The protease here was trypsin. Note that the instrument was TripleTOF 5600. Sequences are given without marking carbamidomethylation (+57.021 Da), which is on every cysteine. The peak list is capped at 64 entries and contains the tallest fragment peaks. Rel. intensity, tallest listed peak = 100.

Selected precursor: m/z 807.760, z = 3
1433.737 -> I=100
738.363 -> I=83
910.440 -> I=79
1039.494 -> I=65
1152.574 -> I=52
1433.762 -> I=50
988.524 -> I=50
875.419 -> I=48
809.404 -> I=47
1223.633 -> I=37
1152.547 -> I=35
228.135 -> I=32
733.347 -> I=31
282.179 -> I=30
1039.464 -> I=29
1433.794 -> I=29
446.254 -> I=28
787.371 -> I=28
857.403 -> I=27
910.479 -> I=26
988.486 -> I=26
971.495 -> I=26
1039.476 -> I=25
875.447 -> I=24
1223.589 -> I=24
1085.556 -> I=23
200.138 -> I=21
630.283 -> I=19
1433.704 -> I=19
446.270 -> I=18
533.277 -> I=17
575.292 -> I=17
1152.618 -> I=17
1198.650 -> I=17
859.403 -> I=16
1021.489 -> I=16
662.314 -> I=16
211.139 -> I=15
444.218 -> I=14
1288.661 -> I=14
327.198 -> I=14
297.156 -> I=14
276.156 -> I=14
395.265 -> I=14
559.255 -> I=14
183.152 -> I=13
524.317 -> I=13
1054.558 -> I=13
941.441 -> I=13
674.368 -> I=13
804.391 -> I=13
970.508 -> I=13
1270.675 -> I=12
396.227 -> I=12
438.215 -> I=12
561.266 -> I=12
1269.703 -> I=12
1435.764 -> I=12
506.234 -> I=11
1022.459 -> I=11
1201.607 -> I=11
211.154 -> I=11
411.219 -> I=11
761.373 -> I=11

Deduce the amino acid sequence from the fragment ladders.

Precursor at m/z 807.760 and 3+, hence neutral mass 2420.258 Da.

y series | from C-terminus | start H2O + H+ (19.018):
y2 276.156: +257.138 = a mass that would fit E + K, or R + T
y4 446.254: +170.098 = a mass that would fit A + V, or G + L/I
y5 575.292: +129.038 = E
y6 738.363: +163.071 = Y
y7 809.404: +71.041 = A
y8 910.440: +101.036 = T
y9 1039.494: +129.054 = E
y10 1152.574: +113.080 = L/I
y ion 1433.762: +281.188 = residues left unassigned
Last y ion to whole peptide (MH+): 987.50 = residues left unassigned

b series, reading in from the N-terminus, initial value a proton (1.007):
b2 228.135: +227.128 = a mass that would fit A + R, or L/I + N, or Q + V
b ion 533.277: +305.142 = residues left unassigned
b ion 662.314: +129.037 = E
b ion 733.347: +71.033 = A
b ion 804.391: +71.044 = A
b ion 875.419: +71.028 = A
b ion 1085.556: +210.137 = a mass that would fit L/I + P
b ion 1198.650: +113.094 = L/I
b ion 1269.703: +71.053 = A

Given the precursor mass, the b ion at 875.419 and the y ion at 1433.762 break bonds that are 113.09 apart: L/I
Given the precursor mass, the b ion at 1085.556 and the y ion at 1433.762 break bonds that are 97.05 apart: P

That gives (227.128 Da)(305.142 Da)EAAALPLALETAYE(170.098 Da)(257.138 Da); these steps do not settle the rest. Mass does not tell L from I, so L stands for either.

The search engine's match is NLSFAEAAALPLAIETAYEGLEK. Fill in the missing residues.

- NL: calculated 227.127, observed 227.128
- SFA: calculated 305.138, observed 305.142
- GL: calculated 170.106, observed 170.098
- EK: calculated 257.138, observed 257.138
Whole peptide: calculated 2420.248 Da, measured 2420.258.

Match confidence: secure
Assigned peaks:
738.363: y6
910.440: y8
1039.494: y9
1152.574: y10
1433.762: y13
988.524: b10
875.419: b9
809.404: y7
1223.633: y11
228.135: b2
733.347: b7
282.179: internal ALP
446.254: y4
787.371: b8-17
857.403: b9-18
971.495: b10-17
1085.556: b11
200.138: a2
533.277: b5
575.292: y5
1198.650: b12
1021.489: y9-18
662.314: b6
444.218: b4-18
297.156: b3-18
276.156: y2
395.265: internal ALPL
804.391: b8
970.508: b10-18
1269.703: b13
1022.459: y9-17